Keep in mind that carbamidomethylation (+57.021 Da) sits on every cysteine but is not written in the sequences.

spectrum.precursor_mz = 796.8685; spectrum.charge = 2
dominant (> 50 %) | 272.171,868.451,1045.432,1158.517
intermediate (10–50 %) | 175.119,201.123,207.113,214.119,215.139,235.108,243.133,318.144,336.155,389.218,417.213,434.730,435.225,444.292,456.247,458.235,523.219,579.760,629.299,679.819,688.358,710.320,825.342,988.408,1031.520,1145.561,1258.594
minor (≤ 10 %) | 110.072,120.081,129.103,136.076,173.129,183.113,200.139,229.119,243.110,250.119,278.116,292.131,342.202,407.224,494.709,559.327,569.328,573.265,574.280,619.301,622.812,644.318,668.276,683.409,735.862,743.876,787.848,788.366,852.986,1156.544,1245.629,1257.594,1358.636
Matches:
1) SFTVIGYDHDGEPR: 0.99
Chemical formula: C70H101N19O24
Matched intensity: 68%
Cleavages seen: 11 of 13
Protein match: E3 ubiquitin-protein ligase TRIM71 (TRIM71, Q2Q1W2)
Interpreted peaks:
immonium H 110.072
immonium F 120.081
immonium Y 136.076
internal TV-28 173.129
y1 175.119
internal TV-18 183.113
internal TV 201.123
a2 207.113
b2 235.108
y2 272.171
b3-18 318.144
b3 336.155
b4-18 417.213
b4 435.225
y4 458.235
y8^2+ 494.709
y9^2+ 523.219
y5 573.265
y10^2+ 579.760
y11^2+ 629.299
y12^2+ 679.819
y6 710.320
parent-17^2+ 788.366
y7 825.342
y8 988.408
y9 1045.432
y10 1158.517
y11 1257.594
y11 M+1 1258.594
y12 1358.636

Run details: Sample from Homo sapiens. These are HCD spectra.